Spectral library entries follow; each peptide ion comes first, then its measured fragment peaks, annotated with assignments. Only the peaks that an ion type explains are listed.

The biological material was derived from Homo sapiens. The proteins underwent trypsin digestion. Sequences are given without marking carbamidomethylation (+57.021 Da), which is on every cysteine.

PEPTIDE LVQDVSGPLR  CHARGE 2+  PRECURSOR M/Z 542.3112
155.081:29 internal-GP
175.119:16 y1+
185.165:55 a2+
213.160:16 b2+
228.135:5 internal-VQ
244.093:9 internal-QD
268.166:7 internal-GPL
343.161:9 internal-VQD
368.231:6 y3-NH3+
385.257:3 y3+
425.249:3 y4-NH3+
456.246:5 b4+
529.309:53 y5+
628.378:35 y6+
743.408:65 y7+
853.450:35 y8-H2O+
854.442:20 y8-NH3+
871.462:100 y8+
970.528:10 y9+
Confidence: very high